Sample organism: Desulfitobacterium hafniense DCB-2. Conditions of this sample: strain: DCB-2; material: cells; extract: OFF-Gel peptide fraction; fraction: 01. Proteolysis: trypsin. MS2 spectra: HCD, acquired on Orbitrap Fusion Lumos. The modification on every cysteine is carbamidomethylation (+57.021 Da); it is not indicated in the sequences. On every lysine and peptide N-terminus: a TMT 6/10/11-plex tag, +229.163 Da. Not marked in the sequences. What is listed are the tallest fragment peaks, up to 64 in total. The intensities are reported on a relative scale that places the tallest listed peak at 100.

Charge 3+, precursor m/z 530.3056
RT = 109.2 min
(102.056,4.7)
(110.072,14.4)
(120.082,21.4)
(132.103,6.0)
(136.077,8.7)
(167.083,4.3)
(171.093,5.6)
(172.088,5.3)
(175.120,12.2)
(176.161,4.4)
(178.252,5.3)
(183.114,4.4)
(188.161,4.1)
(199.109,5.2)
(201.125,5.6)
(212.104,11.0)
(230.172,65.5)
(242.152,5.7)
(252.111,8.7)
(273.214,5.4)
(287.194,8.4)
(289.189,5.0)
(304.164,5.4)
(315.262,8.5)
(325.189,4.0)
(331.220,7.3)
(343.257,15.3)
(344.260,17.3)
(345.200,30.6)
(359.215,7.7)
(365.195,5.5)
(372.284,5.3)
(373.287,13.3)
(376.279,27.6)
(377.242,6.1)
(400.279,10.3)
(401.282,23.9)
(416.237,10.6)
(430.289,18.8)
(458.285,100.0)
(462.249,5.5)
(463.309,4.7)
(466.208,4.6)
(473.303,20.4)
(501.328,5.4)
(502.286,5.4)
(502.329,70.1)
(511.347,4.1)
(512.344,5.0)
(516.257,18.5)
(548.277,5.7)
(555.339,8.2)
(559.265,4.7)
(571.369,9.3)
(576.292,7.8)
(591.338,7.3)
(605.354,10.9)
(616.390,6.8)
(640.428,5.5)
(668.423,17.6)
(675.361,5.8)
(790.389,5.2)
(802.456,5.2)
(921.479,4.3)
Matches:
1. DIPLPNLHNVDL, very likely, 90%
Molecular formula: C69[13C]4H118N17[15N]O21; Monoisotopic mass: 1587.8823 Da; Matched intensity: 39%; Bonds covered: 5 of 11; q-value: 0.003; Protein match: Colicin V production protein (Dhaf_4939, B8G0J7); Residues: 252-263; Organism: Desulfitobacterium hafniense; Precursor neutral mass: 1587.895 Da; Order taken from the database: P5-D11
Fragment annotation: 132.103 -> y(1) +L, 921.479 -> y(8), 345.200 -> b(1) +D, 458.285 -> b(2) +I, 555.339 -> b(3) +P, 668.423 -> b(4) +L, 430.289 -> a(2), 640.428 -> a(4), 325.189 -> internal LPN, 365.195 -> internal NLH, 462.249 -> internal PNLH, 466.208 -> internal HNVD, 576.292 -> internal PNLHN, 675.361 -> internal PNLHNV, 110.072 -> imm. H, 230.172 -> cleaved tag